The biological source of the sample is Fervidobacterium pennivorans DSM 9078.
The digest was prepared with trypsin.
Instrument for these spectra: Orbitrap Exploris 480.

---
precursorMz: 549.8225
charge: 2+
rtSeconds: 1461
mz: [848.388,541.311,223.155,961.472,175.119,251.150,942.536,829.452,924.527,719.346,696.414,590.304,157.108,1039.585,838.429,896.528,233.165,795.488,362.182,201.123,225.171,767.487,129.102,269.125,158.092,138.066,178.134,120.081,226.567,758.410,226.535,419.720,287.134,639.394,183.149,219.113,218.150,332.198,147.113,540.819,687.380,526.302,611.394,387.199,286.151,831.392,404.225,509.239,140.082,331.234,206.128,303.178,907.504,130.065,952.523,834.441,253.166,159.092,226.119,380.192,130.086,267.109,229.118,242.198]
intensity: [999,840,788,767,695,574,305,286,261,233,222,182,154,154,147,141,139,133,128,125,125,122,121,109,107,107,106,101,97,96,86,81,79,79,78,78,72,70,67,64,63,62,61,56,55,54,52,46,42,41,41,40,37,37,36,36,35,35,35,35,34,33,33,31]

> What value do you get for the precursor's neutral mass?
Taking the proton mass 1.00728 off the m/z and then multiplying by 2 gives 1097.630 Da.

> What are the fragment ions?
157.108 (y1-H2O), 158.092 (y1-NH3), 175.119 (y1), 242.198 (a2), 253.166 (b2-NH3), 286.151 (y2-H2O), 287.134 (y2-NH3), 540.819 (p-H2O++), 541.311 (p-NH3++), 611.394 (a7), 639.394 (b7), 687.380 (y7), 696.414 (b8), 758.410 (y8), 767.487 (a9), 795.488 (b9), 829.452 (y9), 896.528 (a10), 907.504 (b10-NH3), 924.527 (b10), 942.536 (y10)

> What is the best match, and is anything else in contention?
RIAAGGIGVER
ID confidence: almost certain, 99%
Probable second peptide in the scan: HLEEWTQR/2 at m/z 549.77, with 251.150 (b2), 303.178 (y2), 380.192 (b3), 404.225 (y3), 509.239 (b4), 590.304 (y4), 719.346 (y5), 848.388 (y6), 961.472 (y7)